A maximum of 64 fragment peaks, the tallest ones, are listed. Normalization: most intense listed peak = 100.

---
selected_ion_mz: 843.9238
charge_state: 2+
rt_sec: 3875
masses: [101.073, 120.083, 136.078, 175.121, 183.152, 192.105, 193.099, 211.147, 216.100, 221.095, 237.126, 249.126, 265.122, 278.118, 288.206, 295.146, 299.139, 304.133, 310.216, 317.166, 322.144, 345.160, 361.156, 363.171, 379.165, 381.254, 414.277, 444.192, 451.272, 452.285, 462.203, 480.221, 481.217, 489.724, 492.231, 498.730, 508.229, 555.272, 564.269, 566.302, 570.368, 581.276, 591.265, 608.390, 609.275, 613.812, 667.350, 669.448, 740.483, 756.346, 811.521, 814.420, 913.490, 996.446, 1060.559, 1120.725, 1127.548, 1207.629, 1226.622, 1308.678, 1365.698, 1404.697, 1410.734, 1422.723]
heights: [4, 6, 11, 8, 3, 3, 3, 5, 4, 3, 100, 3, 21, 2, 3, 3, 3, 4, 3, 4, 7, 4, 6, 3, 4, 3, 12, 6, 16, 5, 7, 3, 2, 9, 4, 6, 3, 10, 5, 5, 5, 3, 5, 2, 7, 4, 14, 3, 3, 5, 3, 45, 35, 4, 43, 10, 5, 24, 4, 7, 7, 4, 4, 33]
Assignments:
175.121 → y1
288.206 → y2
451.272 → y3
566.302 → y4
667.350 → y5
814.420 → y6
913.490 → y7
1060.559 → y8
1207.629 → y9
1308.678 → y10
1365.698 → y11
1422.723 → y12
265.122 → b2
322.144 → b3
379.165 → b4
304.133 → b3-H2O
361.156 → b4-H2O
462.203 → b5-H2O
609.275 → b6-H2O
756.346 → b7-H2O
237.126 → a2
193.099 → internal YG-CO
216.100 → internal GGT
221.095 → internal YG
249.126 → internal TF
278.118 → internal YGG
295.146 → internal FF
363.171 → internal GGTF
120.083 → Imm-F
136.078 → Imm-Y
Shortlist:
* TYGGTFFVFTDYLR, probability 99%
Theoretical neutral mass: 1685.8090 Da; Error: +14.3 ppm; Intensity explained: 74%; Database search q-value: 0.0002
Likely interfering peptide: HSTGGVGDTTTLVLAPLVAAVGVPVAK, charge 3, m/z 844.16; its peaks: y4 414.277, y6 570.368, y12 1120.725, b12 1127.548, b13 1226.622, b15 1410.734

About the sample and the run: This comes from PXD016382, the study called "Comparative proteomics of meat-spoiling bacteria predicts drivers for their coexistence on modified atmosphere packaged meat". Peptides were produced with trypsin as the protease. MS instrument: Q Exactive HF-X | fragmentation: HCD.